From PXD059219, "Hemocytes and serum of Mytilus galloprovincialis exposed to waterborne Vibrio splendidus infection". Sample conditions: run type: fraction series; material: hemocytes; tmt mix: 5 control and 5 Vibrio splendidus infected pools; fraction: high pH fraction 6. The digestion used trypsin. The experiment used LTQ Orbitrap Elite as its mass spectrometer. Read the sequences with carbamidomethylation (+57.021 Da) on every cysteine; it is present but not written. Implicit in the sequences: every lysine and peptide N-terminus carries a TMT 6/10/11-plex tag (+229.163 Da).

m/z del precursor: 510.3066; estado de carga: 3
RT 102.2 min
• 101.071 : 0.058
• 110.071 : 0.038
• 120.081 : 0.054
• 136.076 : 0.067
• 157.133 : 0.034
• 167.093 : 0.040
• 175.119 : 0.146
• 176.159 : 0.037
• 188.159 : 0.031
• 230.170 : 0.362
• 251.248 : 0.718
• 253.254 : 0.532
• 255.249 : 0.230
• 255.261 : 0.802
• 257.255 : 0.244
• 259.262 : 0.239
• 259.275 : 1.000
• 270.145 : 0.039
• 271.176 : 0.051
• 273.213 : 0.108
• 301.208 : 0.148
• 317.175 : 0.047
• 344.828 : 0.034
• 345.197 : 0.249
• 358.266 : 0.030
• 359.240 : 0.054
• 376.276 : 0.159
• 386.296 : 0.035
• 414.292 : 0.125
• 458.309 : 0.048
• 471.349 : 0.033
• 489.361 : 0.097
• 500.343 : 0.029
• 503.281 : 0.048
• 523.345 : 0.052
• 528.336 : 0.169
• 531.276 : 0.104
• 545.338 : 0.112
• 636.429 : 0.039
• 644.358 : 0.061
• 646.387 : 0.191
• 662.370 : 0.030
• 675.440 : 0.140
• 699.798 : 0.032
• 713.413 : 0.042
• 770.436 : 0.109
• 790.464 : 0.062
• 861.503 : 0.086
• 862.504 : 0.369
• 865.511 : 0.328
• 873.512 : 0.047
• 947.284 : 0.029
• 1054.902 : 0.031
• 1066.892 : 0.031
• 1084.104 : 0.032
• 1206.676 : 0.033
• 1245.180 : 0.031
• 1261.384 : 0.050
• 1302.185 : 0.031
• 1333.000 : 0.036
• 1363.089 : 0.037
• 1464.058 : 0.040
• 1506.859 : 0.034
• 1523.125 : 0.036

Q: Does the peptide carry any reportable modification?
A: Modifications to report: none.

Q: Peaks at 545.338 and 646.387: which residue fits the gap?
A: Gap 101.049: threonine (T), residue mass 101.048.

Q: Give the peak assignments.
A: y_1 175.12; y_3 359.24; y_4 458.31; y_5 545.34; y_6 646.39; y_9 873.51; b_1 301.21; b_2 414.29; b_3 528.34; b_5 713.41; b_6 770.44; y_2-NH3 271.18; b_7-H2O 865.51; a_1 273.21; a_2 386.30; a_3 500.34; immonium Q 101.07; tag ion 230.17

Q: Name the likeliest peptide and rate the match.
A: AINQGGLTSVAIR
Match confidence: 99%

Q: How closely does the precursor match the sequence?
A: The deviation from the calculated m/z of 510.3051 is +2.9 ppm.

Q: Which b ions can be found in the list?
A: b1, b2, b3, b5 and b6.